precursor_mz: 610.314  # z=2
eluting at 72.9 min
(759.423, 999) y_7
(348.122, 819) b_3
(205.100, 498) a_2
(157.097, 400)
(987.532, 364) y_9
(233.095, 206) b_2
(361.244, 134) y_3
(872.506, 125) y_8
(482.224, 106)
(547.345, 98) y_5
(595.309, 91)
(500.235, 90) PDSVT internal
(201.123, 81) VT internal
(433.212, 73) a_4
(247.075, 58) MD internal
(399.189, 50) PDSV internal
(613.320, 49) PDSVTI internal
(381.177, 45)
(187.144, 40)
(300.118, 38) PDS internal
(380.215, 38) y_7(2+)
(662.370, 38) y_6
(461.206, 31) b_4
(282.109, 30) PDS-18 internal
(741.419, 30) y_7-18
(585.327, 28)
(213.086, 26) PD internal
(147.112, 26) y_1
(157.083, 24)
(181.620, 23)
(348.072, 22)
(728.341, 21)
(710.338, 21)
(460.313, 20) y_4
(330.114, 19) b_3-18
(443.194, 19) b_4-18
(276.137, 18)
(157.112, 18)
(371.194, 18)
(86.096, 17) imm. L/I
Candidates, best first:
  TMDIPDSVTIK [secure]
PTMs: none; Backbone bonds with an ion: 8 of 10; Precursor neutral mass: 1218.613 Da

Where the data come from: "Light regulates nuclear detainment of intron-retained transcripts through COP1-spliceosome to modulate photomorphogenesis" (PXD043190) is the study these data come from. Biological source: Arabidopsis thaliana. The sample: genotype: DCS1 overexpression (YFP tag); treatment: immunoprecipitation bait DCS1 (YFP tag). Proteolytic enzyme: trypsin. For these measurements the instrument was Orbitrap Fusion and fragmentation was done by HCD.